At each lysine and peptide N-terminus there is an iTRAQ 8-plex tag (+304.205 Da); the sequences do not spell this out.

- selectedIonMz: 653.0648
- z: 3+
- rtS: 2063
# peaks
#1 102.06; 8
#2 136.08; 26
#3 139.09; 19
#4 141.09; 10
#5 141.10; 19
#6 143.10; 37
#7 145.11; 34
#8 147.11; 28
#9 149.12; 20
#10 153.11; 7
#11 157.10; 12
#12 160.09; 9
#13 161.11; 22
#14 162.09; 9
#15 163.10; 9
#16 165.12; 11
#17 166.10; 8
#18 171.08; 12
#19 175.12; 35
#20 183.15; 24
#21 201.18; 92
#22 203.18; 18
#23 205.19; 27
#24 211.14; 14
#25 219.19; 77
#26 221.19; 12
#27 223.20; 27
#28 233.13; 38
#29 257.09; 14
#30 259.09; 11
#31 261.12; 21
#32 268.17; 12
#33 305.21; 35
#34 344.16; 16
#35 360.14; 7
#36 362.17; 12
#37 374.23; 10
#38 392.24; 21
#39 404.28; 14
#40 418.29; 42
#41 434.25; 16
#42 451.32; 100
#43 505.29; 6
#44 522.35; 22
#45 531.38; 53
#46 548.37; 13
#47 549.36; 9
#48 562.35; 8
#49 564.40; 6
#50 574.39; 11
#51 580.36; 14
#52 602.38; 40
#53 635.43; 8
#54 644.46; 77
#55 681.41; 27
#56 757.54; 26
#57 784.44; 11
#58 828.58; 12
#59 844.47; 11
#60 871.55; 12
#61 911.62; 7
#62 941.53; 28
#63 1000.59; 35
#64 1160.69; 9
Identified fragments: immonium E = 102.06, immonium Y = 136.08, intact tag = 305.21, int(PYT-H2O) = 344.16, int(PYT) = 362.17, b1 = 418.29, y1 = 451.32, b2 = 531.38, y2-H2O = 562.35, y2 = 580.36, b3 = 644.46, y3 = 681.41, b4 = 757.54, b5 = 828.58, y4 = 844.47, b6-H2O = 911.62, y5 = 941.53
Best hit: LLIIATSPYTEK
Estimated confidence: very strong
Mods: only the fixed ones; Chemical formula: C77[13C]14H153N19[15N]2O25; Theoretical neutral mass: 1956.1757 Da; Explained intensity: 35%; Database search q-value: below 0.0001; Precursor neutral mass: 1956.173 Da

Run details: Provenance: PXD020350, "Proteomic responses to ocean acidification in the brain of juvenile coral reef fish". Sampled organism(s): Acanthochromis polyacanthus. The sample: material: whole brain; time: juvenile, 5 weeks old; extract: protein, tryptic peptides, SCX fractionated; mixed channels: control and elevated CO2 (short-term, long-term, inter-generational) for sensitive and tolerant parental phenotypes. Enzymatic digestion was performed using trypsin. The instrument was Q Exactive HF.